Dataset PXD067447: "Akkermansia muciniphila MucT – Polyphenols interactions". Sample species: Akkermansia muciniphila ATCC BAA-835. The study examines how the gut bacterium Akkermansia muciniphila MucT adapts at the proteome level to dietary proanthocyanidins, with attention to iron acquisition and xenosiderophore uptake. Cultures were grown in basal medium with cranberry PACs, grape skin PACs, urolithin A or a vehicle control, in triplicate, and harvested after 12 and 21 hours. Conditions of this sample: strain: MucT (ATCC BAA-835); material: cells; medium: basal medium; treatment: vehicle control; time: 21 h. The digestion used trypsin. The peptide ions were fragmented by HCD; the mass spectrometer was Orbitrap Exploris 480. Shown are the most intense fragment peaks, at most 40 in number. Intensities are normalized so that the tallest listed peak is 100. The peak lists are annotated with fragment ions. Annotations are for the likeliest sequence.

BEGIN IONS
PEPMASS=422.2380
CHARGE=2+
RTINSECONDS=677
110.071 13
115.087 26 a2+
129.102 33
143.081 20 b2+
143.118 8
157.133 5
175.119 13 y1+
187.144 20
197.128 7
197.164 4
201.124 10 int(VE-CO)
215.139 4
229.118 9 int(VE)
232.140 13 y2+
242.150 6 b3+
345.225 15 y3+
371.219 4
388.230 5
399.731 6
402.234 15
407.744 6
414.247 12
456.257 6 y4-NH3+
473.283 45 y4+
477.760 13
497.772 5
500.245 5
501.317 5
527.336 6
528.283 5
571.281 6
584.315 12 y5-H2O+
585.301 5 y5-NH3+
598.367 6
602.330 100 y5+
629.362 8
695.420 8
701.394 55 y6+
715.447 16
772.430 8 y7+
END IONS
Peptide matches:
1. AAVEQIGR 99%
PTMs: none; Bond coverage: 7 of 7; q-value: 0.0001; Source protein: Uncharacterized protein (Amuc_0793, B2UQ92); Stretches of unproven order: none